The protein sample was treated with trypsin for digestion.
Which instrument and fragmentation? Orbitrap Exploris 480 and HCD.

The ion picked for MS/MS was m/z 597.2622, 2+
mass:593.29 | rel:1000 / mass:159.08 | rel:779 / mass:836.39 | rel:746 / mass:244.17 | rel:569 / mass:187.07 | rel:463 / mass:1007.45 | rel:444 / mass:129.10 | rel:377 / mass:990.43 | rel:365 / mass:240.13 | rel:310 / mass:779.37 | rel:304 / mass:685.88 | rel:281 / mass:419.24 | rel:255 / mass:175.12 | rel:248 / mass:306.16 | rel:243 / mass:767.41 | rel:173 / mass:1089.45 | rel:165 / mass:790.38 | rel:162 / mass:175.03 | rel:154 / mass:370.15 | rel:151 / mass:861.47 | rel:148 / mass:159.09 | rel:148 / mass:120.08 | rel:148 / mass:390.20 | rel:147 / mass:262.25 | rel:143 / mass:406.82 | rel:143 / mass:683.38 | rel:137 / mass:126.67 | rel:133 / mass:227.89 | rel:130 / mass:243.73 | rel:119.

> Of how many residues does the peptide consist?
Residue count: 10.

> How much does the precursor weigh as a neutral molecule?
1192.510 Da, found by subtracting 1.00728 from the m/z and multiplying the difference by 2.

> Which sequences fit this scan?
DAGNGWC(+71.04)LMR (confidence 90%)

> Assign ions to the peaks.
y1 = 175.12 | y2 = 306.16 | y3 = 419.24 | y4 = 593.29 | y5 = 779.37 | y6 = 836.39 | y8 = 1007.45 | b2 = 187.07 | y8-NH3 = 990.43 | a2 = 159.08 | immonium W = 159.09

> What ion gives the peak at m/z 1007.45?
The peak at m/z 1007.45 is the ion y8, which here means the last 8 residues (GNGWCLMR), charge 1+.